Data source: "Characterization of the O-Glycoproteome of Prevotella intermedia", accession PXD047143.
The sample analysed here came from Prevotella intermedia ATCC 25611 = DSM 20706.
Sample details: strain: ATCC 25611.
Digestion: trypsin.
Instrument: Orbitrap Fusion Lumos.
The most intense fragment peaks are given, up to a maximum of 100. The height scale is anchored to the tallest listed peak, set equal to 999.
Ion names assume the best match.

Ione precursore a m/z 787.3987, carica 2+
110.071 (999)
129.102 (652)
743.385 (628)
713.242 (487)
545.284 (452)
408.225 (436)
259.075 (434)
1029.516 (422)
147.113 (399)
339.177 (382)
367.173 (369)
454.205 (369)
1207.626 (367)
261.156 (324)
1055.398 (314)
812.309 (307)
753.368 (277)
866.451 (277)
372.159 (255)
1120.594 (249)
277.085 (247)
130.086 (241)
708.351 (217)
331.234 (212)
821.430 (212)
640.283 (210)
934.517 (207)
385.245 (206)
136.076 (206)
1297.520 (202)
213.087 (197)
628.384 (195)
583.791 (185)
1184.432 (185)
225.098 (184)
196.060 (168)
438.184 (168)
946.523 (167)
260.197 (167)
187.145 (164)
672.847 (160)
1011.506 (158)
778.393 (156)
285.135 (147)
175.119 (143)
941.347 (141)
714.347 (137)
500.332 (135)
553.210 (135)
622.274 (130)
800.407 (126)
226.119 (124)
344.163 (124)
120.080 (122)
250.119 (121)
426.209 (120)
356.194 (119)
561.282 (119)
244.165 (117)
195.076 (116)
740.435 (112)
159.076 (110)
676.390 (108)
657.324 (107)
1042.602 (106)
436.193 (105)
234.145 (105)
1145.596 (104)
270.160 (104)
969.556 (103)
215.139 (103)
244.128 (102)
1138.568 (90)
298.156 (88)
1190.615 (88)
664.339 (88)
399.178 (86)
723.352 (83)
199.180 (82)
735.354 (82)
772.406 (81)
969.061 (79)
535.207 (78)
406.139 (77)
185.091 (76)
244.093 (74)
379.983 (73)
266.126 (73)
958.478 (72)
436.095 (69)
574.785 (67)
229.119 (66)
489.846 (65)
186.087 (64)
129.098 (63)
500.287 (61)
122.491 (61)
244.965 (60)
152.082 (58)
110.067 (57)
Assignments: 147.113 -> y1; 261.156 -> y2; 408.225 -> y3; 545.284 -> y4; 708.351 -> y5; 821.430 -> y6; 934.517 -> y7; 1120.594 -> y8; 1207.626 -> y9; 672.847 -> y10^2; 159.076 -> b2; 367.173 -> b4; 454.205 -> b5; 640.283 -> b6; 753.368 -> b7; 866.451 -> b8; 1029.516 -> b9; 583.791 -> b10^2; 657.324 -> b11^2; 714.347 -> b12^2; 129.102 -> y1-H2O; 130.086 -> y1-NH3; 244.128 -> y2-NH3; 664.339 -> y10-NH3^2; 436.193 -> b5-H2O; 622.274 -> b6-H2O; 735.354 -> b7-H2O; 1011.506 -> b9-H2O; 574.785 -> b10-H2O^2; 339.177 -> a4; 426.209 -> a5; 778.393 -> precursor-H2O^2; 225.098 -> internal HS; 266.126 -> internal GAH; 285.135 -> internal HF; 399.178 -> internal HFN; 500.287 -> internal SWIL; 561.282 -> internal LYHF; 110.071 -> Imm-H; 120.080 -> Imm-F; 136.076 -> Imm-Y
Likeliest peptide: TGAHSWILYHFNK (99%)
Elemental formula: C75H104N20O18; Precursor mass error: -0.6 ppm; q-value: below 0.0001; Measured neutral mass: 1572.783 Da; Order not shown by the fragments: T1-G2
Another precursor seems to contribute: EM(+15.99)LENEVC(+57.02)DC(+57.02)MK/2 at m/z 787.30, with 277.085 -> b2; 438.184 -> y3; 553.210 -> y4; 713.242 -> y5; 812.309 -> y6; 941.347 -> y7; 1055.398 -> y8; 1184.432 -> y9; 1297.520 -> y10